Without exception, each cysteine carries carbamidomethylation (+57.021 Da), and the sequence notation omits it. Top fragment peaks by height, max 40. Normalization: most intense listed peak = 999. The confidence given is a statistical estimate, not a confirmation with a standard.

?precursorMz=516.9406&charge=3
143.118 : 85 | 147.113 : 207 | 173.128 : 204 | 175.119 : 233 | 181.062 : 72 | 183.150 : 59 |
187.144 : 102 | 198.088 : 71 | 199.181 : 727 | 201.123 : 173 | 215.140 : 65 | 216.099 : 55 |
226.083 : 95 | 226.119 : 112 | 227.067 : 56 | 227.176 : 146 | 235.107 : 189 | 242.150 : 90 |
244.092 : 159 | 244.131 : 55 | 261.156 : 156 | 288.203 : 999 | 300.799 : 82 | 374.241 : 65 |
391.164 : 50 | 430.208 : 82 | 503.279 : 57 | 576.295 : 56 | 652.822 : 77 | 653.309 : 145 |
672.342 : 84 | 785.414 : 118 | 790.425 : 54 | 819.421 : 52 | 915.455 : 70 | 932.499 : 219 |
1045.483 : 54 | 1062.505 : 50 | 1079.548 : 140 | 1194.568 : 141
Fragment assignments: 147.113 -> y1, 199.181 -> a2, 216.099 -> internal QD-CO, 227.176 -> b2, 242.150 -> internal LQ, 244.092 -> internal QD, 244.131 -> y2-NH3, 261.156 -> y2, 374.241 -> y3, 391.164 -> internal QDF, 430.208 -> internal FN[Ammonia-loss]GK, 503.279 -> y4, 652.822 -> y11-H2O 2+, 653.309 -> y11-NH3 2+, 785.414 -> y7, 915.455 -> y8-NH3, 932.499 -> y8, 1062.505 -> y9-NH3, 1079.548 -> y9, 1194.568 -> y10
Possible sequences:
* LLQDFFN[Ammonia-loss]GKELNK (prob. 0.70)
Neutral mass: 1547.800 Da

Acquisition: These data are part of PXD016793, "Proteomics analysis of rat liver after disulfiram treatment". Source organism: Rattus norvegicus. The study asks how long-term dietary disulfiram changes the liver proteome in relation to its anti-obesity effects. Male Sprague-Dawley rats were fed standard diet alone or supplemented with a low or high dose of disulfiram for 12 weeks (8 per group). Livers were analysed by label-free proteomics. Experimental condition: strain: Sprague-Dawley; material: liver; treatment: disulfiram; dose: 100 mg/kg body weight; medium: standard diet; time: 12 weeks. Proteolysis was carried out with trypsin. The instrument was Q Exactive, and the fragmentation method was HCD.